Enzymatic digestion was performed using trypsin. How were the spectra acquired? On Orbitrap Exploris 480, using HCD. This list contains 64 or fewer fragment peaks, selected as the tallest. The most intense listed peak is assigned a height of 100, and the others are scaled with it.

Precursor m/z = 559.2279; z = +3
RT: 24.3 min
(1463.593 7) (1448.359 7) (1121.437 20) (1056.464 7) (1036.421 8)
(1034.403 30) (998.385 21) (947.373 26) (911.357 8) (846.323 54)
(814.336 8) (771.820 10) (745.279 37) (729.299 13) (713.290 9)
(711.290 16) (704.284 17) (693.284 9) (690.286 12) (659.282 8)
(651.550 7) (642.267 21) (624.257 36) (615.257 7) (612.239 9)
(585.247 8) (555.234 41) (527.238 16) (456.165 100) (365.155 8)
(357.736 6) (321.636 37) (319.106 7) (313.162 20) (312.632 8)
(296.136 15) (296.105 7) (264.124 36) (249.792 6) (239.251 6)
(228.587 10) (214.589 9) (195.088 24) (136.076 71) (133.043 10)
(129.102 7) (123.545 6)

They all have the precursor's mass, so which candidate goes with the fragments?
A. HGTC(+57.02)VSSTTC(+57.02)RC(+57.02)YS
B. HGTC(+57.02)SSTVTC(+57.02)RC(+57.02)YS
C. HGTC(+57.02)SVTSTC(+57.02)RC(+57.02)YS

Answer: A, HGTC(+57.02)VSSTTC(+57.02)RC(+57.02)YS. The number of matched b and y ions is 16 for A, 9 for B and 12 for C.

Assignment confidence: near certain, 99%
Fragment annotation:
- 133.04: C(cam) immonium
- 136.08: Y immonium
- 195.09: b2
- 228.59: b4^2
- 296.14: b3
- 312.63: b6-18^2
- 319.11: internal-GTC(+57.02)
- 321.64: b6^2
- 365.16: b7^2
- 456.17: b4
- 527.24: a5
- 555.23: b5
- 585.25: y4
- 615.26: b11-18^2
- 642.27: b6
- 704.28: b12^2
- 711.29: b7-18
- 729.30: b7
- 745.28: y5
- 846.32: y6
- 947.37: y7
- 1034.40: y8
- 1121.44: y9